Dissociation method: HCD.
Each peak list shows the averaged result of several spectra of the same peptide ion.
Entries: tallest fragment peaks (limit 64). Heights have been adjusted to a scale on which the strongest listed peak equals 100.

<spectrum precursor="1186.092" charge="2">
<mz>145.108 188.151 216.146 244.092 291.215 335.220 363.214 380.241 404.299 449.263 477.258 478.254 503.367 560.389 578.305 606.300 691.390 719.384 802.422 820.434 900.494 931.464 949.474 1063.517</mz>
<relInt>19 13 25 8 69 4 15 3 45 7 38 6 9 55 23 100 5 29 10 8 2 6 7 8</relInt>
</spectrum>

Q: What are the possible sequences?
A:
* (itraq4)-AFNEITENYNNENNGVIK(itraq4) - 99%

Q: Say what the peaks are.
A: tag ion (145.108) | a1 (188.151) | b1 (216.146) | internal-NE (244.092) | y1 (291.215) | a2 (335.220) | b2 (363.214) | y2 (404.299) | a3 (449.263) | b3 (477.258) | b3 iso1 (478.254) | y3 (503.367) | y4 (560.389) | a4 (578.305) | b4 (606.300) | a5 (691.390) | b5 (719.384) | b6-H2O (802.422) | b6 (820.434) | y7-NH3 (900.494) | b7-H2O (931.464) | b7 (949.474) | b8 (1063.517)

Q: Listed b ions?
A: b1, b2, b3, b4, b5, b6, b7 and b8.

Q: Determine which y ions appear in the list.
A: y1, y2, y3 and y4.

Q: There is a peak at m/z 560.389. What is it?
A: The ion y4 accounts for m/z 560.389: the last 4 residues (GVIK), charge 1+.